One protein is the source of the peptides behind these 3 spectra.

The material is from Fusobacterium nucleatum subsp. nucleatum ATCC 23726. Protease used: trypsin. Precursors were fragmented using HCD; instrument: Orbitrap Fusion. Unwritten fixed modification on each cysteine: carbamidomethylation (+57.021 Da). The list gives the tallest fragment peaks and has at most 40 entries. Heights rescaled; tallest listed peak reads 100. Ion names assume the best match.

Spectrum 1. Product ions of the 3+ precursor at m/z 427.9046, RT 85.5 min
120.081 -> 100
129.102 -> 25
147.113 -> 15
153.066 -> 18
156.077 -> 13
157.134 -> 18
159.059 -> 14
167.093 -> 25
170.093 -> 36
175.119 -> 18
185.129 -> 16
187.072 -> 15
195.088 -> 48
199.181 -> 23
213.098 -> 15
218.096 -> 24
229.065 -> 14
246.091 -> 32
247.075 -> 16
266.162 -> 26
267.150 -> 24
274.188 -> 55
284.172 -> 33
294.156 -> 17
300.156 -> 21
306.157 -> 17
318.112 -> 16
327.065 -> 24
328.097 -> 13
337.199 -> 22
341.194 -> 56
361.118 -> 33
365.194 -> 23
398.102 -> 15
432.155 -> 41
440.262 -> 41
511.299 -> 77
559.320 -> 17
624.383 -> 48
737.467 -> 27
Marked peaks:
147.113: y1 +K
284.172: y2 +H
341.194: y3 +G
440.262: y4 +V
511.299: y5 +A
624.383: y6 +I
737.467: y7 +I
246.091: b2 +NM
361.118: b3 +D
432.155: b4 +A
129.102: y1-18
266.162: y2-18
229.065: b2-17
218.096: a2
157.134: int AI-28
167.093: int GH-28
185.129: int AI
187.072: int DA
195.088: int GH
247.075: int MD
294.156: int VGH
300.156: int DAI
318.112: int MDA
365.194: int AVGH
Best match: NMDAIIIAVGHK 0.99

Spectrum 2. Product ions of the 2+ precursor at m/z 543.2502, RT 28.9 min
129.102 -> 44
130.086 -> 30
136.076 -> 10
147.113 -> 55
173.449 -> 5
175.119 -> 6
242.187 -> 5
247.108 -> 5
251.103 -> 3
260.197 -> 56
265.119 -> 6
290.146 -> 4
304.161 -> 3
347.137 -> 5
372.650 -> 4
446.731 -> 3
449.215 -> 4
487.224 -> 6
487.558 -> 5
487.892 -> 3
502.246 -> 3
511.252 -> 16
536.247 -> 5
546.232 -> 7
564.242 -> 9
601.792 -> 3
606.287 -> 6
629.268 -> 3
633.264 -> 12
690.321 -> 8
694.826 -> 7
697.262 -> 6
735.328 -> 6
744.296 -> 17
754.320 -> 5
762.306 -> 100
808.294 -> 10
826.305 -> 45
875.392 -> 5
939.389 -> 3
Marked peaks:
147.113: y1 +K
260.197: y2 +I
449.215: b3 +EYR
564.242: b4 +D
826.305: b6 +M(ox)D
939.389: b7 +I
129.102: y1-18
130.086: y1-17
242.187: y2-18
546.232: b4-18
347.137: b5-18(2+)
762.306: b6-64
808.294: b6-18
875.392: b7-64
265.119: a2
536.247: a4
511.252: p-64(2+)
136.076: imm(Y)
Best match: EYRDM(ox)DIK 0.99

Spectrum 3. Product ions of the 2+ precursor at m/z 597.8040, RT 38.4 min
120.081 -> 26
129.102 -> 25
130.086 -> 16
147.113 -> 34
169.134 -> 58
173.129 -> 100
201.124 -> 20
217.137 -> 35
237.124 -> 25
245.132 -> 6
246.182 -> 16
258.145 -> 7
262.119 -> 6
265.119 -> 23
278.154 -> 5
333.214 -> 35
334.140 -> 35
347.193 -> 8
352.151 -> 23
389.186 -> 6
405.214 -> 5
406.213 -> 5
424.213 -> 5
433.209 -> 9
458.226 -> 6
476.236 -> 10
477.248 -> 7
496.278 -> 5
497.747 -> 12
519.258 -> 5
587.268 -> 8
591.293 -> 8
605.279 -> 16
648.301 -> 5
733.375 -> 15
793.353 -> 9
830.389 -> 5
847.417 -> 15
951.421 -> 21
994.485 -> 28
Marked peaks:
147.113: y1 +K
347.193: y3 +AE
476.236: y4 +E
605.279: y5 +E
733.375: y6 +K
847.417: y7 +N
424.213: y7(2+)
994.485: y8 +F
497.747: y8(2+)
201.124: b2 +SI
129.102: y1-18
130.086: y1-17
258.145: y2-18
458.226: y4-18
587.268: y5-18
173.129: a2
262.119: int FN
519.258: int FNKE
120.081: imm(F)
Best match: SIFNKEEAEK 0.99
Looks chimeric with: LMGTSDNAQMK [z=2] - b2 245.132, y2 278.154, y3 406.213, y4 477.248, y5 591.293, y7 793.353, y9 951.421

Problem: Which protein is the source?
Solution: Nucleotide sugar dehydrogenase (wbtE, D5RFH2).

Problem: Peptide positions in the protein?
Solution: NMDAIIIAVGHK (377-388), EYRDMDIK (389-396), SIFNKEEAEK (416-425).

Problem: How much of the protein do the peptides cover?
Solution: Coverage: 30 of 432 residues, 7%.